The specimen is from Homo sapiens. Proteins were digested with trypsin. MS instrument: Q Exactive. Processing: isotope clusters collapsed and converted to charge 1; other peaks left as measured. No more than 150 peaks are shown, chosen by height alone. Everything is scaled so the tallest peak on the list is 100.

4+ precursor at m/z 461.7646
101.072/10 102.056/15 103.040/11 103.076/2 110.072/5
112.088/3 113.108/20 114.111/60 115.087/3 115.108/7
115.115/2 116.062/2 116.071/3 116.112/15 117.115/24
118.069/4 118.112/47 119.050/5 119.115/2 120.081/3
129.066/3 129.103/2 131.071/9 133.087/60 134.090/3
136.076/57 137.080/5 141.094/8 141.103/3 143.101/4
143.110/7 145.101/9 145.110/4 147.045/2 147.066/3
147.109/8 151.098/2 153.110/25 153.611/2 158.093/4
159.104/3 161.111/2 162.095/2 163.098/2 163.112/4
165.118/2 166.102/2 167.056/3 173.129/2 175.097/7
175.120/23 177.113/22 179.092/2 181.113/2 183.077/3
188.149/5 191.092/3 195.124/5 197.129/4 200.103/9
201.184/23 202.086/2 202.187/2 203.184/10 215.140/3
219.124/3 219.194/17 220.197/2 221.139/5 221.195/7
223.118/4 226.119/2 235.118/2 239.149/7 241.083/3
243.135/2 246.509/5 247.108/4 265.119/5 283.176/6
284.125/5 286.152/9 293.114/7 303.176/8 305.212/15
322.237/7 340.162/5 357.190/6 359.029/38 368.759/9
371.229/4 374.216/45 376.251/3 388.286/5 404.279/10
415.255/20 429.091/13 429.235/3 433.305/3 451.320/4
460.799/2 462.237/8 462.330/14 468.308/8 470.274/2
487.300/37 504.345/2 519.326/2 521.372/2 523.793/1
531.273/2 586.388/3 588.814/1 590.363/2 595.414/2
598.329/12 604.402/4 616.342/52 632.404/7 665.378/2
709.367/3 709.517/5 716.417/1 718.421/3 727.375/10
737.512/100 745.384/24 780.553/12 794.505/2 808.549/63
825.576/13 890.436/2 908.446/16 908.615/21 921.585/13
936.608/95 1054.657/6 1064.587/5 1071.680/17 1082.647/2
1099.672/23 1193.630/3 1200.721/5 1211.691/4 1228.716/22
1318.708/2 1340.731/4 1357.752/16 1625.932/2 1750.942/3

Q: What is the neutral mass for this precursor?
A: 1843.029 Da, the result of (m/z minus 1.00728) times 4.

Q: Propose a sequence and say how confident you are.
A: [iTRAQ8plex]-K[iTRAQ8plex]AQYEEIAQR
Estimated probability: 99%

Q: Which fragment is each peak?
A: [(175.120, "y1"), (303.176, "y2"), (374.216, "y3"), (487.300, "y4"), (616.342, "y5"), (745.384, "y6"), (908.446, "y7"), (737.512, "b1"), (808.549, "b2"), (936.608, "b3"), (1099.672, "b4"), (1228.716, "b5"), (1357.752, "b6"), (158.093, "y1-NH3"), (286.152, "y2-NH3"), (357.190, "y3-NH3"), (470.274, "y4-NH3"), (598.329, "y5-H2O"), (727.375, "y6-H2O"), (890.436, "y7-H2O"), (1082.647, "b4-NH3"), (1211.691, "b5-NH3"), (1340.731, "b6-NH3"), (709.517, "a1"), (780.553, "a2"), (908.615, "a3"), (1071.680, "a4"), (1200.721, "a5"), (200.103, "internal AQ"), (215.140, "internal EI-CO"), (243.135, "internal EI"), (265.119, "internal YE-CO"), (293.114, "internal YE"), (101.072, "imm. Q"), (102.056, "imm. E"), (112.088, "imm. R-NH3"), (136.076, "imm. Y"), (305.212, "cleaved tag"), (113.108, "reporter ion"), (114.111, "reporter ion"), (115.108, "reporter ion"), (115.115, "reporter ion"), (116.112, "reporter ion"), (117.115, "reporter ion"), (118.112, "reporter ion"), (119.115, "reporter ion"), (137.080, "imm. Y isotope")]

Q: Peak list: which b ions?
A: b1, b2, b3, b4, b5 and b6.

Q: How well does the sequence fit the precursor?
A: m/z calculated: 461.7676. Resulting error: -6.5 ppm.

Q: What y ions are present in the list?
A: y1, y2, y3, y4, y5, y6 and y7.

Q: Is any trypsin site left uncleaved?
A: The number of missed sites is 1: after K1.